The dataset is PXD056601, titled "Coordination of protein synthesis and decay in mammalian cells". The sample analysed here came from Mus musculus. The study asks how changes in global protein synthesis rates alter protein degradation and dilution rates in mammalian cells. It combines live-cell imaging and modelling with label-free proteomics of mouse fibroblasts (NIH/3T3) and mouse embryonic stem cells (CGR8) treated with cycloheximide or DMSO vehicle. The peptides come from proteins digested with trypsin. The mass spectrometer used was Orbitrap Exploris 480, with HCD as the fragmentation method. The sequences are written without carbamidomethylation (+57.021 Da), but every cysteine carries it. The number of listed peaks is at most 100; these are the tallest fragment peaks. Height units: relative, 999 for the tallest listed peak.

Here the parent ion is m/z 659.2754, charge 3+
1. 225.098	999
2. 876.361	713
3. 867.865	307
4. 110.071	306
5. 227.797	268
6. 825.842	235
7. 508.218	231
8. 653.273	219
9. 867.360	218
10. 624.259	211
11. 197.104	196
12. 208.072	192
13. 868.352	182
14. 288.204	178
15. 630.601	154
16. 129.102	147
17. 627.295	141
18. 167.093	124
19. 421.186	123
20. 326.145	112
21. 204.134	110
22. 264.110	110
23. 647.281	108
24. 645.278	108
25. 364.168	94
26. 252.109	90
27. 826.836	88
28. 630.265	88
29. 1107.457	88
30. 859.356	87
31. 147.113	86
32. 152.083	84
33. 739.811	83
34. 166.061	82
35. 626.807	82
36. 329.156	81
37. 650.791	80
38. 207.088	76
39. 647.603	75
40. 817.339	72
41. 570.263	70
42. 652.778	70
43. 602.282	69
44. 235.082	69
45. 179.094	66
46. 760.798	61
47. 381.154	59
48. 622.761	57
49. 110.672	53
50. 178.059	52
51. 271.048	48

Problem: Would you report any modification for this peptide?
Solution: The answer is no.

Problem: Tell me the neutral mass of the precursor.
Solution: 1974.804 Da. Working: subtract the proton mass 1.00728 from the m/z, then multiply by 3.

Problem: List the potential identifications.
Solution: SHTGDRPYQCEHSGCGK
Match probability: 99%

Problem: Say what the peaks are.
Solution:
147.113  y1
204.134  y2
364.168  y3
421.186  y4
508.218  y5
645.278  y6
739.811  y12^2
825.842  y14^2
876.361  y15^2
630.265  y16^3
225.098  b2
326.145  b3
129.102  y1-18
867.360  y15-18^2
207.088  b2-18
197.104  a2
653.273  prec-18^3
329.156  int. GDR
110.071  immonium H
630.601  y16^3 13C
867.865  y15-18^2 13C